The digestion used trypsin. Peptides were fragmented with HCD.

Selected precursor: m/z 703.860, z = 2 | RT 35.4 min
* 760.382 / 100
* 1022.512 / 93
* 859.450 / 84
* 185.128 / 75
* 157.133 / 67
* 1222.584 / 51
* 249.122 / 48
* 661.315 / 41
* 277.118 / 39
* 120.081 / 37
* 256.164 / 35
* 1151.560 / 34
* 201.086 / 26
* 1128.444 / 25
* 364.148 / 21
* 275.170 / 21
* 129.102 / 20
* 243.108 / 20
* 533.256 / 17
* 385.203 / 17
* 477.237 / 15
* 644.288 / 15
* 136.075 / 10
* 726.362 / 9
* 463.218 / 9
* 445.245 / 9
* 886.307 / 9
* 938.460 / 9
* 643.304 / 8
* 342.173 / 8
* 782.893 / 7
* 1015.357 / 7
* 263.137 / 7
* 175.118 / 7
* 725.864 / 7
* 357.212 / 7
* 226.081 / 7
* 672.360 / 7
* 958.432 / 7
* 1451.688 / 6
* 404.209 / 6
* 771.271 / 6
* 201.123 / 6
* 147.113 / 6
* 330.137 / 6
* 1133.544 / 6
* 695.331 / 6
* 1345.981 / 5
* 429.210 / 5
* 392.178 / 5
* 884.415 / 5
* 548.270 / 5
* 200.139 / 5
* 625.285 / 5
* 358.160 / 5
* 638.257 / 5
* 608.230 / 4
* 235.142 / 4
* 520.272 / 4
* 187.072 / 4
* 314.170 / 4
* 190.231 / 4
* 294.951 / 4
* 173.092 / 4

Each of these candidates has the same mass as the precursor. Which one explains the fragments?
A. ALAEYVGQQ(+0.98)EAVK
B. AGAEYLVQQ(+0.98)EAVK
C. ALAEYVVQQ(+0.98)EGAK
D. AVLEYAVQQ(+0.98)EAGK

C = ALAEYVVQQ(+0.98)EGAK.

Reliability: 0.99
Fragment assignments: 760.382 = y7, 1022.512 = y9, 859.450 = y8, 185.128 = b2, 157.133 = a2, 1222.584 = y11, 661.315 = y6, 256.164 = b3, 1151.560 = y10, 201.086 = internal-AE, 364.148 = internal-AEY, 275.170 = y3, 129.102 = y1-H2O, 533.256 = y5, 385.203 = b4, 477.237 = internal-LAEY, 644.288 = y6-NH3, 136.075 = immonium Y, 463.218 = internal-AEYV, 643.304 = y6-H2O, 263.137 = internal-YV, 357.212 = a4, 404.209 = y4, 201.123 = y2-NH3, 147.113 = y1, 1133.544 = y10-H2O, 392.178 = internal-EYV, 548.270 = b5, 200.139 = y2-H2O, 235.142 = internal-YV-CO, 520.272 = a5, 187.072 = internal-EG, 314.170 = internal-LAE, 173.092 = internal-AE-CO